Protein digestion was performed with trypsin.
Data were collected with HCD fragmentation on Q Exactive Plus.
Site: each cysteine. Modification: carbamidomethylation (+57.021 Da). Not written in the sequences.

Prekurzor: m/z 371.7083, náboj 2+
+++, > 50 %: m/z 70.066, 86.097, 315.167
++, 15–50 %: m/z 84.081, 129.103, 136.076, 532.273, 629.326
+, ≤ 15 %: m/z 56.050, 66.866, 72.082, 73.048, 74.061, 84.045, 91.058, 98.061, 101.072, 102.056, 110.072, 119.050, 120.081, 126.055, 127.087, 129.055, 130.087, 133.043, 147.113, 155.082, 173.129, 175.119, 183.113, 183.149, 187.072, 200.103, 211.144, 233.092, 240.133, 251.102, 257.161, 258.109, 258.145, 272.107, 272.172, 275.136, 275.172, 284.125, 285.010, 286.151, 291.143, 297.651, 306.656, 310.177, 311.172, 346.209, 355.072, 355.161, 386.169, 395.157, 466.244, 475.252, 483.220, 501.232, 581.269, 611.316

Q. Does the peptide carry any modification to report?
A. No, none to report.

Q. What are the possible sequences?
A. LPGEAQK (confident, 99%)

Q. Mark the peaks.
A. 70.066 -> imm(P); 84.045 -> imm(E-H2O); 84.081 -> imm(K-NH3); 86.097 -> imm(L/I); 101.072 -> imm(Q); 102.056 -> imm(E); 127.087 -> int. PG-CO; 129.103 -> y1-H2O+; 130.087 -> y1-NH3+; 147.113 -> y1+; 155.082 -> int. PG; 183.149 -> a2+; 187.072 -> int. GE; 200.103 -> int. AQ; 211.144 -> b2+; 257.161 -> y2-H2O+; 258.109 -> int. GEA; 258.145 -> y2-NH3+; 275.172 -> y2+; 284.125 -> int. PGE; 306.656 -> y6-NH3++; 315.167 -> y6++; 346.209 -> y3+; 355.161 -> int. PGEA; 386.169 -> int. GEAQ; 475.252 -> y4+; 483.220 -> int. PGEAQ; 532.273 -> y5+; 611.316 -> y6-H2O+; 629.326 -> y6+

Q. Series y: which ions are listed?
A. y1, y2, y3, y4, y5 and y6.

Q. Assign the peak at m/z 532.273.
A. Peak m/z 532.273 -> y5+: the last 5 residues (GEAQK), charge 1+.

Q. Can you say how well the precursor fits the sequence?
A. -0.1 ppm, based on a calculated m/z of 371.7083.